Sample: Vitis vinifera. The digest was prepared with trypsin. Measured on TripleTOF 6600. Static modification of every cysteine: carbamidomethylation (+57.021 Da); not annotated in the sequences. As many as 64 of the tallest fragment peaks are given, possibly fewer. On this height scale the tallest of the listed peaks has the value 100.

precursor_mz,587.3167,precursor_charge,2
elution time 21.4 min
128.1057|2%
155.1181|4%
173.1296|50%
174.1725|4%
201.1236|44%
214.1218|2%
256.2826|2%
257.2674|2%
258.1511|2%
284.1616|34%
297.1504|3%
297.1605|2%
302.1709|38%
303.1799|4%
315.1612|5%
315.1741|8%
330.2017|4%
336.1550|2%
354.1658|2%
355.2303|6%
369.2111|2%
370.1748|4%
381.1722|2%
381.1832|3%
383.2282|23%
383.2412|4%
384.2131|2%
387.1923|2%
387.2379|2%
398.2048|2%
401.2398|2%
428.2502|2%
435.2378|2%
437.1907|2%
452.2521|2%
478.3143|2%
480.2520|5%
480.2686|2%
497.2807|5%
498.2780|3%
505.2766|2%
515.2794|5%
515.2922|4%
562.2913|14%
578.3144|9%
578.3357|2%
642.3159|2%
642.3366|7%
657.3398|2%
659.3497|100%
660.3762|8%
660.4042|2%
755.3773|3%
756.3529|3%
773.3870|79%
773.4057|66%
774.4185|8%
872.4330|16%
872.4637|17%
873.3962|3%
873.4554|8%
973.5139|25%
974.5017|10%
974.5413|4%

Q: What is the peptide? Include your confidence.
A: SLTVNPGTTGAR
Estimated confidence: 99%

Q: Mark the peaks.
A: 173.1296 a2+ | 201.1236 b2+ | 214.1218 int(VN) | 284.1616 b3-H2O+ | 297.1605 int(TVN-H2O) | 302.1709 b3+ | 303.1799 y3+ | 315.1612 int(TVN) | 370.1748 int(NPGT) | 383.2282 b4-H2O+ | 387.1923 y8++ | 401.2398 b4+ | 428.2502 int(LTVN) | 497.2807 b5-H2O+ | 498.2780 b5-H2O+ 13C | 505.2766 y5+ | 515.2794 b5+ | 562.2913 y6+ | 578.3144 precursor-H2O++ | 642.3159 y7-NH3+ | 659.3497 y7+ | 755.3773 y8-H2O+ | 756.3529 y8-NH3+ | 773.3870 y8+ | 872.4637 y9+ | 873.4554 y9+ 13C | 973.5139 y10+ | 974.5017 y10+ 13C

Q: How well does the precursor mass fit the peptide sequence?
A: Computed m/z 587.3148, giving +3.3 ppm error.

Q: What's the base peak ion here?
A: m/z 659.3497 is y7+: the last 7 residues (PGTTGAR), charge 1+.

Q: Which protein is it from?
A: Thaumatin-like protein (tlp_10, A0A438BZM7), residues 70 to 81 (other genes whose proteins hold it: 7).

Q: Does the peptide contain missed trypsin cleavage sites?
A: Zero missed sites.